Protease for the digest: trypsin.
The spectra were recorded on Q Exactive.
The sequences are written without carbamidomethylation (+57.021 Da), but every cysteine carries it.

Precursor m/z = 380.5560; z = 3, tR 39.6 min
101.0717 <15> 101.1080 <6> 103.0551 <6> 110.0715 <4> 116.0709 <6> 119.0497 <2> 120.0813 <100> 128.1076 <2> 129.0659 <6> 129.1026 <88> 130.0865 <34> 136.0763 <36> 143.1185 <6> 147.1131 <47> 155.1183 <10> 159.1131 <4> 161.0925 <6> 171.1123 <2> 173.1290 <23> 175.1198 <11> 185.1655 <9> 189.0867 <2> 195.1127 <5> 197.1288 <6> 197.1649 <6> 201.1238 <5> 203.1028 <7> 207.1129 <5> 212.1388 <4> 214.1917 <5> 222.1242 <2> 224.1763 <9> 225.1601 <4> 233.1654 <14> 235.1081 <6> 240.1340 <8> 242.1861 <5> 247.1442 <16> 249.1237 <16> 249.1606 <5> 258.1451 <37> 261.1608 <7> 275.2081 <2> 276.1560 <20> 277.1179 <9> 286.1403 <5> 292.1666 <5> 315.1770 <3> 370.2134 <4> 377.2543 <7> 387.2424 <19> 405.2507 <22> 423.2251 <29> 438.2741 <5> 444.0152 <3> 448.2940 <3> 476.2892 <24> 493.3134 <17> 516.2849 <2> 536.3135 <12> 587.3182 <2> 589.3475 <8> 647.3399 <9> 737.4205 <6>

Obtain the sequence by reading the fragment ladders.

The uncharged mass of the precursor at m/z 380.5560 (3+) is 1138.646 Da.

Starting from water plus a proton (19.018), the y series reads from the C-terminus:
y1 147.1131: +128.0953 = K
y2 276.1560: +129.0429 = E
y3 423.2251: +147.0691 = F
y4 536.3135: +113.0884 = L/I
Delta (MH+ - last y): 603.34 = residues left unassigned

b ions: N-terminus first, starting mass one proton (1.007):
b2 242.1861: +241.1788 = a gap that fits K + L/I (order open)
b3 405.2507: +163.0646 = Y
b4 476.2892: +71.0385 = A

Joining the ladders at b 476.2892 and y 536.3135: 128.06 = Q

From these steps alone: <241.1788>YAQLFEK. L is written for L/I.

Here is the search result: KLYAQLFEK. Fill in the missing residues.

KL accounts for the 241.1788 gap (calc. 241.179).
The peptide's calculated mass is 1138.639 Da.

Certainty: 99%
Peak assignments:
101.0717: imm(Q)
101.1080: a1
120.0813: imm(F)
129.1026: y1-H2O
130.0865: y1-NH3
136.0763: imm(Y)
147.1131: y1
207.1129: internal YA-CO
214.1917: a2
224.1763: b2-H2O
225.1601: b2-NH3
233.1654: internal LF-CO
235.1081: internal YA
242.1861: b2
249.1237: internal FE-CO
258.1451: y2-H2O
261.1608: internal LF
276.1560: y2
277.1179: internal FE
377.2543: a3
387.2424: b3-H2O
405.2507: b3
423.2251: y3
448.2940: a4
476.2892: b4
536.3135: y4
587.3182: b5-NH3
647.3399: y5-NH3